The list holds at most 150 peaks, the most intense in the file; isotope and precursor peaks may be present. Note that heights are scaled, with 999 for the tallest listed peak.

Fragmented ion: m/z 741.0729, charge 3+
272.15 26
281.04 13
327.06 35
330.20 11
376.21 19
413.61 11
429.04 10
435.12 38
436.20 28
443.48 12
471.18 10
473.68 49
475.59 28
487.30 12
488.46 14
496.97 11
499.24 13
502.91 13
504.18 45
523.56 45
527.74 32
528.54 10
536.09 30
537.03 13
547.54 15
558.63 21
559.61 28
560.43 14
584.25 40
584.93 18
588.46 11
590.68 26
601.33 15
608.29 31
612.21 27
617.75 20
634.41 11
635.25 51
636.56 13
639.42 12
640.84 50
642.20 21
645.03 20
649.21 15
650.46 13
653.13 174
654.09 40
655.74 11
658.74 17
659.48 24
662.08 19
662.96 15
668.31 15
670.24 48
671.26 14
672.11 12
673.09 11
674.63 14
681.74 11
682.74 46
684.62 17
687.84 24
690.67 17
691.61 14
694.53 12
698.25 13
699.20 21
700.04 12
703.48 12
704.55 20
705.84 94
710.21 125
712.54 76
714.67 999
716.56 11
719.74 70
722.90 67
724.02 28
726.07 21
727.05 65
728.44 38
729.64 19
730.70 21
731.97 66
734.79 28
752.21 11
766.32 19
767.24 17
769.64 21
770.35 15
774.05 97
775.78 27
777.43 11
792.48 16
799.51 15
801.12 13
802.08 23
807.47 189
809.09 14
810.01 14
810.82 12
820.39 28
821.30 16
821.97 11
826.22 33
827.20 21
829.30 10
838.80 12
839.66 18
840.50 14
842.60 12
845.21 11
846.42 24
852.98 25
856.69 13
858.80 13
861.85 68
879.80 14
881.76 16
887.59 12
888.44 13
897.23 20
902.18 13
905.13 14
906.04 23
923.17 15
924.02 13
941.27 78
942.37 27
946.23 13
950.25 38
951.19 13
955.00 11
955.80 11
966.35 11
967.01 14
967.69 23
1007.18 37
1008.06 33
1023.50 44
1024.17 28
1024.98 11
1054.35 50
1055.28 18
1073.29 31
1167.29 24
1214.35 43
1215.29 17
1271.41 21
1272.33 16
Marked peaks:
  504.18 y9++
  612.21 b4+
  653.13 y5+
  654.09 y5+ M+1
  710.21 b5-NH3+
  826.22 b6+
  827.20 b6+ M+1
  861.85 y15++
  941.27 b7+
  942.37 b7+ M+1
  950.25 y8+
  951.19 y8+ M+1
  1054.35 b8+
  1055.28 b8+ M+1
  1167.29 y10+
  1214.35 b9+
  1215.29 b9+ M+1
  1271.41 b10+
  1272.33 b10+ M+1
First choice: [TMT6plex]-VGILDVDLC[Carbamidomethyl]GPSIPHMLR
Match probability: 99%
Modified residues: a TMT 6/10/11-plex tag on the N-terminus and carbamidomethylation on C9 | Error: +0.3 ppm | Explained intensity: 18% | Cleavages seen: 8 of 17 | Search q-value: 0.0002 | Organism: Mus musculus | Neutral mass: 2220.197 Da

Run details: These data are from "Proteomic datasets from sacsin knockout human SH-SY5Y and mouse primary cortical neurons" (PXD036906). Taxon: Mus musculus. Cleavage enzyme: trypsin. Precursor fragmentation: CID. Fragment tolerance: 0.5 m/z.